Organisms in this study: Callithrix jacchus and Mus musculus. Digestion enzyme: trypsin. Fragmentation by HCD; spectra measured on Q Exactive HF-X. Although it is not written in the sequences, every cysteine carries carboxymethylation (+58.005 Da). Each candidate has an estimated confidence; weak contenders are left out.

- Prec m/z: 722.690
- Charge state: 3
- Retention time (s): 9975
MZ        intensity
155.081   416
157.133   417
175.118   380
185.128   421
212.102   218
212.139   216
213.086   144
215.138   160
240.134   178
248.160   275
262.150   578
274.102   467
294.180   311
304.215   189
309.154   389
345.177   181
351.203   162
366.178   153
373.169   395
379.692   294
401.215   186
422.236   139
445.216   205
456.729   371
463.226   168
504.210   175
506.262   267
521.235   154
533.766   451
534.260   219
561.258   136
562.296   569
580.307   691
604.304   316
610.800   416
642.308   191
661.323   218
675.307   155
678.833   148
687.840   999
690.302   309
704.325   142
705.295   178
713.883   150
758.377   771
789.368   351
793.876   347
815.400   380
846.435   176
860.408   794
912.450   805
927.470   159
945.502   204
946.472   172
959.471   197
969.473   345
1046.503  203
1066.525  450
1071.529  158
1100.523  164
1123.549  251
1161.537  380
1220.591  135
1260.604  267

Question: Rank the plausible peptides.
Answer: GTAGPPVPDPGPGPGPGPGPGSTSR
Probability correct: 99%

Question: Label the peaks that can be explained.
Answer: 155.081 (int. GP); 175.118 (y1); 212.102 (b3-H2O); 213.086 (int. PD); 262.150 (y2); 294.180 (int. PPV); 309.154 (int. PGPG); 351.203 (int. GPPV); 366.178 (b5-H2O); 379.692 (y8++); 456.729 (y10++); 463.226 (b6-H2O); 506.262 (int. PPVPD); 521.235 (int. PDPGPG); 533.766 (y12++); 562.296 (b7-H2O); 580.307 (b7); 604.304 (y6); 610.800 (y14++); 661.323 (y7); 678.833 (y16-H2O++); 687.840 (y16++); 758.377 (y8); 793.876 (y18++); 815.400 (y9); 912.450 (y10); 969.473 (y11); 1046.503 (y24-NH3++); 1066.525 (y12); 1100.523 (b13); 1123.549 (y13); 1220.591 (y14)
Likely also present: AIVDSVAVEEQER [z=2] - 185.128 (b2); 561.258 (y4); 690.302 (y5); 789.368 (y6); 860.408 (y7); 959.471 (y8); 1161.537 (y10); 1260.604 (y11)